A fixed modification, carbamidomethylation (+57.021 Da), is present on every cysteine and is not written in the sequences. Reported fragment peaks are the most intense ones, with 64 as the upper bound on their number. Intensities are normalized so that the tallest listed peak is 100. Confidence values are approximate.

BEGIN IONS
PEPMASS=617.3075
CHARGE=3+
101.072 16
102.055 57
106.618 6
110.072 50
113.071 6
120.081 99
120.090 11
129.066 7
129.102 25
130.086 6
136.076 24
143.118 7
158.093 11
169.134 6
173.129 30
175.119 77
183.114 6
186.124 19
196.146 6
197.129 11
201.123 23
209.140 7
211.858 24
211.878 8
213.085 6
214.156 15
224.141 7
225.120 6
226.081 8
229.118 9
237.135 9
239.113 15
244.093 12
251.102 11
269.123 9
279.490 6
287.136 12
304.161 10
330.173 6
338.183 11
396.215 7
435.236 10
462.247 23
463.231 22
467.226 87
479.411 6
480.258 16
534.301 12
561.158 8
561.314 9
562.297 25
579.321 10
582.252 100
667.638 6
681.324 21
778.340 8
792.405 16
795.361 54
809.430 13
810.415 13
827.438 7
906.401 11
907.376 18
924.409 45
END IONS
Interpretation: QLTHVFTVENVDYER - confident
Modifications: none
Elemental formula: C82H124N22O27
Mass error: +0.0 ppm
Explained intensity: 80%
Bond coverage: 10 of 14
Order not fixed by the main ion series: Q1-H4, F6-T7
Peaks accounted for: a1 at 101.072, imm E at 102.055, imm H at 110.072, imm F at 120.081, imm Y at 136.076, y1-NH3 at 158.093, int TV-CO at 173.129, y1 at 175.119, int TV-H2O at 183.114, int TV at 201.123, int HV-CO at 209.140, a2 at 214.156, b2-H2O at 224.141, b2-NH3 at 225.120, int EN-H2O at 226.081, int VE at 229.118, int HV at 237.135, int TH at 239.113, int EN at 244.093, y2-NH3 at 287.136, y2 at 304.161, int THV at 338.183, b4-H2O at 462.247, b4-NH3 at 463.231, y3 at 467.226, b4 at 480.258, b5-H2O at 561.314, b5-NH3 at 562.297, b5 at 579.321, y4 at 582.252, y5 at 681.324, y6-NH3 at 778.340, y6 at 795.361, b7-H2O at 809.430, b7-NH3 at 810.415, b7 at 827.438, y7-H2O at 906.401, y7-NH3 at 907.376, y7 at 924.409

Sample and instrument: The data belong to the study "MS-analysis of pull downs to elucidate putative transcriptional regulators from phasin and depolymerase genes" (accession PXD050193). Biological source: Cupriavidus necator H16. The sample: strain: Re2058/pCB113 (derived from H16); material: promoter pull-down eluate from crude protein extract; medium: mineral salts medium with canola oil and urea; treatment: promoter DNA pull-down. Protease for the digest: trypsin. Data were collected on Q Exactive HF. Fragments with a clear isotope pattern were recalculated as singly charged ions.